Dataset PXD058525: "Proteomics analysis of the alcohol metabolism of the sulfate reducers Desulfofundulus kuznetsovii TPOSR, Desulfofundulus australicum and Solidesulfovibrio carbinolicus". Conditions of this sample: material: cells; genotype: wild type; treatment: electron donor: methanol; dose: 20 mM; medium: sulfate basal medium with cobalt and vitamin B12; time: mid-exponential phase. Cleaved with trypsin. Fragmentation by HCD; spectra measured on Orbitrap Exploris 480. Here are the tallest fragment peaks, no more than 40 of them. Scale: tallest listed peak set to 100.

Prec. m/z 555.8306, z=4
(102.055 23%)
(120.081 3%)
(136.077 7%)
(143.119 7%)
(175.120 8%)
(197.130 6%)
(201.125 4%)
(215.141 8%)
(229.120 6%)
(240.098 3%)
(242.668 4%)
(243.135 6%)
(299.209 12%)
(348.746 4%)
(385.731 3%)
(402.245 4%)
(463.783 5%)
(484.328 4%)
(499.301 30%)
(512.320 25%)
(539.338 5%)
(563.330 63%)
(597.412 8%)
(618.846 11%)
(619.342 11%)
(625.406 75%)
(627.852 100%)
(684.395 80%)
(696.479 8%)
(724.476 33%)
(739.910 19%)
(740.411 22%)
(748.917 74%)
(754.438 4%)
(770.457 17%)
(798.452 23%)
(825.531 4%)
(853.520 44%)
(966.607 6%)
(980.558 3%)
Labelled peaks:
- 175.120: y1+
- 402.245: y3+
- 770.457: y7+
- 385.731: y7++
- 463.783: y8++
- 499.301: y9++
- 563.330: y10++
- 627.852: y11++
- 684.395: y12++
- 748.917: y13++
- 798.452: y14++
- 512.320: b4+
- 625.406: b5+
- 724.476: b6+
- 853.520: b7+
- 966.607: b8+
- 618.846: y11-H2O++
- 619.342: y11-NH3++
- 739.910: y13-H2O++
- 484.328: a4+
- 597.412: a5+
- 696.479: a6+
- 201.125: int VE-CO
- 215.141: int EL-CO
- 229.120: int VE
- 243.135: int EL
- 102.055: immonium E
- 740.411: y13-H2O++ iso1
Peptide: LRELLVELEQARPTAVNLR
Estimated confidence: 0.99
Competing matches: nothing close
Modifications: none; Chemical formula: C97H170N30O29; Precursor error: +8.2 ppm; Intensity explained: 92%; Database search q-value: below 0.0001